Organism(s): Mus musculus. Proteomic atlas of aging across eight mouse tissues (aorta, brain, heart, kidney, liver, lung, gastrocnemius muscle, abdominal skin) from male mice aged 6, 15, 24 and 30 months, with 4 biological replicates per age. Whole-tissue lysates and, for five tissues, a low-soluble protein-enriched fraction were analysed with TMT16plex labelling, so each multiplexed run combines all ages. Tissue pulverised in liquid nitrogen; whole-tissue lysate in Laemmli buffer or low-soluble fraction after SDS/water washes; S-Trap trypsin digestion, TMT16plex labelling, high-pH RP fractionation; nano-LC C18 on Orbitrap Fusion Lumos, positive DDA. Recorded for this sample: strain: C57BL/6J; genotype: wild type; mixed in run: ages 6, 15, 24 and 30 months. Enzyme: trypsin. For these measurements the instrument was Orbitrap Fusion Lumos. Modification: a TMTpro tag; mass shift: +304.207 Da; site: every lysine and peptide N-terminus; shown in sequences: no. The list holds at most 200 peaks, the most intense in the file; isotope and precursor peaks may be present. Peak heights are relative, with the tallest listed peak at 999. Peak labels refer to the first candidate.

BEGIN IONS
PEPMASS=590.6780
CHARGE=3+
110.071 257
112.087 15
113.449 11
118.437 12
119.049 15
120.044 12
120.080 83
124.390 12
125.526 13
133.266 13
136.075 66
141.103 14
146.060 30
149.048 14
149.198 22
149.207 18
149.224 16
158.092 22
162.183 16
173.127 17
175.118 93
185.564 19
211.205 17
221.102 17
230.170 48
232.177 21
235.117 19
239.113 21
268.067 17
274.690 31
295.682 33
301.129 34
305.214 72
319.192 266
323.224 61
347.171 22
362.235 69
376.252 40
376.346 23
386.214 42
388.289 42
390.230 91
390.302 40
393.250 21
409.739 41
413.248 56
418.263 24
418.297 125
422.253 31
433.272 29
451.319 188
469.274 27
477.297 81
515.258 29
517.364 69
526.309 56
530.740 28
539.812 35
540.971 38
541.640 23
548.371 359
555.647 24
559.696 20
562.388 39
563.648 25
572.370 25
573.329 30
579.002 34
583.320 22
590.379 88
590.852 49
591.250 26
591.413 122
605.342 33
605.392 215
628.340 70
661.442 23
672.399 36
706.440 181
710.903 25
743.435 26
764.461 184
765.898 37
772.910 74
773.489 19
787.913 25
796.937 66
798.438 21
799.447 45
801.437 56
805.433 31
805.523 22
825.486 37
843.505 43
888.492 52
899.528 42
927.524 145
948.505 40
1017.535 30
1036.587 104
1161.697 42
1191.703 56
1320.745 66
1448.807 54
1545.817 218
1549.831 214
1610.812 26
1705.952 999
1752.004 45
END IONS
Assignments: H immonium = 110.071, Y immonium = 136.075, y(2) 2+ = 274.690, whole tag = 305.214, VGW[Trp->Kynurenin] internal = 347.171, a(1) = 390.302, y(5)-H2O 2+ = 413.248, b(1) = 418.297, y(5) 2+ = 422.253, y(1) = 451.319, b(2) = 517.364, y(2) = 548.371, b(7) 2+ = 583.320, y(3) = 605.392, y(4) = 706.440, b(4) = 764.461, y(5)-H2O = 825.486, y(5) = 843.505, a(5) = 899.528, b(5) = 927.524
Proposed peptides:
  IVGW[Trp->Kynurenin]YHTGPK (confidence 90%)
Mods: oxidation to kynurenine on W4; Chemical formula: C71[13C]14H130N16[15N]4O20; Calculated mass: 1769.0121 Da; Bond coverage: 8 of 9; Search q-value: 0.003; Source protein: 26S proteasome non-ATPase regulatory subunit 7 (Psmd7, P26516); Residues whose order the peaks leave open: G3-W4